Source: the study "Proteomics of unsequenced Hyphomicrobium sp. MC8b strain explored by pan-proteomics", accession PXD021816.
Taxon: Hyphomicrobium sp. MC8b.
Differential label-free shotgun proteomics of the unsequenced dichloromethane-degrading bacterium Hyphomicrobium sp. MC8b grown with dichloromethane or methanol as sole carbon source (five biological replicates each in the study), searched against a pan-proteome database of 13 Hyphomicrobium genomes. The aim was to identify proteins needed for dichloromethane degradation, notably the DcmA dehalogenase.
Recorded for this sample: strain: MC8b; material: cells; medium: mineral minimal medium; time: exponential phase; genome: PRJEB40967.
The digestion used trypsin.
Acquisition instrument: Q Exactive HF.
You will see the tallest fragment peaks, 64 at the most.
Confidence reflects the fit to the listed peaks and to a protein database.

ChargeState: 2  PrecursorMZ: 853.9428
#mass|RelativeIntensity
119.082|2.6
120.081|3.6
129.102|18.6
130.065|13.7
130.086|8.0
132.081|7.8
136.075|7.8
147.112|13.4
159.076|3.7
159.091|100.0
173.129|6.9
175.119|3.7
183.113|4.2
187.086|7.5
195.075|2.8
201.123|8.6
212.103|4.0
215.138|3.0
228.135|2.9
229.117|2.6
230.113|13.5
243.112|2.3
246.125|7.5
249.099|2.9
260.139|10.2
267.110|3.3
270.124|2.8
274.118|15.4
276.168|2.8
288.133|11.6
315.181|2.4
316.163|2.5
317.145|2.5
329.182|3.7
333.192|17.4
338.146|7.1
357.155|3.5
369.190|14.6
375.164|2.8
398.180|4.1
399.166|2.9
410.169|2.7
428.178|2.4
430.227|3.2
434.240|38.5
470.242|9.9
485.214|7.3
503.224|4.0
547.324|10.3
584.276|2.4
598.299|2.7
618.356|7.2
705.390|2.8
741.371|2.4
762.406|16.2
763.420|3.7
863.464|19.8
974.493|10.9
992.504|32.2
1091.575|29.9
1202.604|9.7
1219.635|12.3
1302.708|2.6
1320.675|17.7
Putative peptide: ISWTQVETGSAITWK (prob. 0.99)
Modified residues: none | Formula: C78H119N19O24 | Precursor error: +2.1 ppm | Explained intensity: 83% | Cleavages seen: 13 of 14 | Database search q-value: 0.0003 | Order not shown by the fragments: I1-S2
Fragment ions: 129.102 -> y1-H2O | 130.086 -> y1-NH3 | 147.112 -> y1 | 159.076 -> internal TG | 159.091 -> imm. W | 173.129 -> a2 | 183.113 -> b2-H2O | 201.123 -> b2 | 212.103 -> internal TQ-H2O | 215.138 -> internal IT | 228.135 -> internal QV | 229.117 -> internal VE | 230.113 -> internal TQ | 246.125 -> internal SW-CO | 260.139 -> internal WT-CO | 270.124 -> internal WT-H2O | 274.118 -> internal SW | 288.133 -> internal WT | 315.181 -> y2-H2O | 316.163 -> y2-NH3 | 317.145 -> internal TGSA | 329.182 -> internal TQV | 333.192 -> y2 | 357.155 -> internal SWT-H2O | 369.190 -> b3-H2O | 375.164 -> internal SWT | 434.240 -> y3 | 470.242 -> b4-H2O | 503.224 -> internal SWTQ | 547.324 -> y4 | 598.299 -> b5-H2O | 618.356 -> y5 | 705.390 -> y6 | 762.406 -> y7 | 863.464 -> y8 | 974.493 -> y9-H2O | 992.504 -> y9 | 1091.575 -> y10 | 1202.604 -> y11-NH3 | 1219.635 -> y11 | 1320.675 -> y12